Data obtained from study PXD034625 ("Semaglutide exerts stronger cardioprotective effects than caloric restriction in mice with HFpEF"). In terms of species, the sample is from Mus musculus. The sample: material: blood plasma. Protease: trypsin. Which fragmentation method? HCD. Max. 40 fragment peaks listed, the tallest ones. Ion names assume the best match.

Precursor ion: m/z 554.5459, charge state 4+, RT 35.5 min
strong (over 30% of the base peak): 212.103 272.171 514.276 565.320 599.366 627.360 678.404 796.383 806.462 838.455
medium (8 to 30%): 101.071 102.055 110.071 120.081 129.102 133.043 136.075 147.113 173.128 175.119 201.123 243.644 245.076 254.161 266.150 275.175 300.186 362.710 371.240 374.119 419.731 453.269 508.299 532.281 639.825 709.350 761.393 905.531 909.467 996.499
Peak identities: 175.119 [y1], 272.171 [y2], 371.240 [y3], 508.299 [y4], 565.320 [y5], 678.404 [y6], 806.462 [y7], 905.531 [y8], 453.269 [y8(2+)], 639.825 [y11(2+)], 254.161 [b2], 514.276 [b4], 627.360 [b5], 362.710 [b6(2+)], 838.455 [b7], 419.731 [b7(2+)], 599.366 [a5], 212.103 [PN internal], 245.076 [DE internal], 374.119 [DEE internal], 101.071 [imm Q], 102.055 [imm E], 110.071 [imm H], 136.075 [imm Y]
Likeliest peptide: PRPYLPNVDEEVQIGHVPR (confident, 99%)
Mods: none
Share of listed intensity explained: 72%
Cleavages seen: 14 of 18
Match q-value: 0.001
Protein's organism: Mus musculus
Order taken from the database: P1-R2, P3-Y4, D9-E11